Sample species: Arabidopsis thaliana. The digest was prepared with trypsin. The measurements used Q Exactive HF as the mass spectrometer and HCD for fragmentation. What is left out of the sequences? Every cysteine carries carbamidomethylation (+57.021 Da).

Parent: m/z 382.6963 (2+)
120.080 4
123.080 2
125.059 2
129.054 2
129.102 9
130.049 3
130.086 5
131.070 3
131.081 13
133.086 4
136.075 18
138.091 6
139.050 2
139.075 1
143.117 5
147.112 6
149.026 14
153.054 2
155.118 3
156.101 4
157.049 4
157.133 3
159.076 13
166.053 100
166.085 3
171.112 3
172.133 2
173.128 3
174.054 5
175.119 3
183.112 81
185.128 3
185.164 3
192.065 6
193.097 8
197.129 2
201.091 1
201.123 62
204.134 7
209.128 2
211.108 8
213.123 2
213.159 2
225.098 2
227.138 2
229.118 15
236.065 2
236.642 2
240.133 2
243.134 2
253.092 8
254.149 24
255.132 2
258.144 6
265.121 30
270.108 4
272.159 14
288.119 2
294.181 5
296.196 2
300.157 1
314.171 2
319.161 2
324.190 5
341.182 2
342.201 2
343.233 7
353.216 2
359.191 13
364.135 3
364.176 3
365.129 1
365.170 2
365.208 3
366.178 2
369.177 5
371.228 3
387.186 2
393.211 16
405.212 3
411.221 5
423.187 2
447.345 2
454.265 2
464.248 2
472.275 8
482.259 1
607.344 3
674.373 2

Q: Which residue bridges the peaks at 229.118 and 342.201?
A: A difference of 113.083 is observed; it matches leucine or isoleucine (L/I), residue mass 113.084.

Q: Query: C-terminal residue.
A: M (methionine).

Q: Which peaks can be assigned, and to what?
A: 166.053 = y1, 265.121 = y2, 423.187 = y4, 229.118 = b2, 342.201 = b3, 272.159 = y3-CH4SO, 359.191 = y4-CH4SO, 472.275 = y5-CH4SO, 211.108 = b2-H2O, 324.190 = b3-H2O, 411.221 = b4-H2O, 482.259 = b5-H2O, 201.123 = a2, 240.133 = int. SAV-H2O, 258.144 = int. SAV, 371.228 = int. VLSA

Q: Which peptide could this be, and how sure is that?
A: EVLSAVM(ox) (95%)

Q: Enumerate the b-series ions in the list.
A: b2 and b3.

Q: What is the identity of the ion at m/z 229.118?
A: m/z 229.118, ion b2, the first 2 residues (EV), charge 1+.